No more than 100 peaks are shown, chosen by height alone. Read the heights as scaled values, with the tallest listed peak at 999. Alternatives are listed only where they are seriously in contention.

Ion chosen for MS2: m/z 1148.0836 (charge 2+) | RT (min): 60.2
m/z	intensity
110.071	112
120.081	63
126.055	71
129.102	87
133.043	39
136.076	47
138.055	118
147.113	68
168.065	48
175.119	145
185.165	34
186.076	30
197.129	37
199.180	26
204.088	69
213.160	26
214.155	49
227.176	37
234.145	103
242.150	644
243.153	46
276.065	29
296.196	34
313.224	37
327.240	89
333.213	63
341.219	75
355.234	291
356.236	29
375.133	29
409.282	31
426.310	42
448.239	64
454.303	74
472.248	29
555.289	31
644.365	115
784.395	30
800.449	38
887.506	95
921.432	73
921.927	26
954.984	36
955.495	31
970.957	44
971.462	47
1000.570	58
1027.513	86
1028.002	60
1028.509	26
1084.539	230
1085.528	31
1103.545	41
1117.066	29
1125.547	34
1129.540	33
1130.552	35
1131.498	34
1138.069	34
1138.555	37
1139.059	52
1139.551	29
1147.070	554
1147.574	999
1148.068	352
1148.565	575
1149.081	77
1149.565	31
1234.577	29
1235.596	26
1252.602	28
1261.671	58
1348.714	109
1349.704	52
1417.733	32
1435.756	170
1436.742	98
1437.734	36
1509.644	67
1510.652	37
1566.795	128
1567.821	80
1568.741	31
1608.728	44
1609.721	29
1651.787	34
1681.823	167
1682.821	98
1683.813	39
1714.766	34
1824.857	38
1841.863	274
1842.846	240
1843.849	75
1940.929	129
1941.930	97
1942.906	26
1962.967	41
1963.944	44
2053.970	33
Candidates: {"GAILVC[+57.0215]DMSSNFLSRPVDVSK": 0.99}
Calculated monoisotopic mass: 2294.1399 Da | Precursor error: +5.6 ppm | Share of listed intensity explained: 44% | Backbone bonds with an ion: 16 of 20 | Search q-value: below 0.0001 | Source protein: Phosphoserine aminotransferase (PSAT1, P10658) | Species: Oryctolagus cuniculus | Neutral mass: 2294.153 Da
Matched peaks: 242.150: b3 | 355.234: b4 | 1841.863: y16 | 1435.756: y13 | 1681.823: y15 | 1940.929: y17 | 1566.795: y14 | 644.365: y6 | 1348.714: y12 | 234.145: y2 | 1682.821: y15 M+1 | 1941.930: y17 M+1 | 887.506: y8 | 327.240: a4 | 129.102: y1-H2O | 1027.513: y18++ | 454.303: b5 | 921.432: y16++ | 147.113: y1 | 448.239: y4 | 120.081: Imm-F | 333.213: y3 | 1000.570: y9 | 1261.671: y11 | 214.155: a3 | 971.462: y17++ M+1 | 243.153: b3 M+1 | 970.957: y17++ | 426.310: a5 | 1962.967: b18 | 133.043: Imm-C(cam) | 1683.813: y15 M+2 | 800.449: y7 | 1824.857: y16-NH3 | 197.129: int PV | 227.176: int IL | 185.165: int LV-CO | 1131.498: b11-NH3 | 1651.787: b15 | 2053.970: y18 | 1417.733: y13-H2O | 276.065: int C[+57.0215]D | 356.236: b4 M+1 | 375.133: int VC[+57.0215]D | 199.180: int IL-CO | 213.160: int LV | 921.927: y16++ M+1

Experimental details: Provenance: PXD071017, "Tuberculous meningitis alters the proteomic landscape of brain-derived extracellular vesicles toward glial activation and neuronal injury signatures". Species sampled: Oryctolagus cuniculus. Sample conditions: material: brain-derived extracellular vesicles. Proteins were subjected to digestion with trypsin. Mass spectrometer: Orbitrap Exploris 240.